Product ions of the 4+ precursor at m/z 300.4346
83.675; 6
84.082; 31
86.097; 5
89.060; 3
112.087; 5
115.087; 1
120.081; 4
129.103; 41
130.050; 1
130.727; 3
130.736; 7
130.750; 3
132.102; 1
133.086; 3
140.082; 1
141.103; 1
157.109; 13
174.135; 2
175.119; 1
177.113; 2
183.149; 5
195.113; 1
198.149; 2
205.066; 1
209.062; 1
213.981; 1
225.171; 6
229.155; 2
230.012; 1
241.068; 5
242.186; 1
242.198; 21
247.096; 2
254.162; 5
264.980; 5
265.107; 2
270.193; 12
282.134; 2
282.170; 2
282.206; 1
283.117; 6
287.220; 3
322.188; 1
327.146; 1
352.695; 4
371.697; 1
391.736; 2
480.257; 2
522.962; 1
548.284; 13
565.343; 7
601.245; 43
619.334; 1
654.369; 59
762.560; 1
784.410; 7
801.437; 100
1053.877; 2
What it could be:
1. RIKPRPERF (confidence 99%)
Elemental formula: C54H91N19O12 | Calculated mass: 1197.7095 Da | Precursor mass error: -0.1 ppm | Share of listed intensity explained: 44% | Cleavages seen: 5 of 8 | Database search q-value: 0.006 | Order taken from the database: R1-I2, P6-E7, R8-F9
Explained peaks:
84.082,K-NH3 immonium
86.097,L/I immonium
112.087,R-NH3 immonium
120.081,F immonium
242.198,a2+
270.193,b2+
322.188,y2+
352.695,y5++
480.257,internal PRPE
548.284,y4+
784.410,y6-NH3+
801.437,y6+

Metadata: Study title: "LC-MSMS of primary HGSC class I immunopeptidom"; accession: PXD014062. Taxonomy: Homo sapiens. Undigested sample; no protease applied. Measured on Q Exactive HF.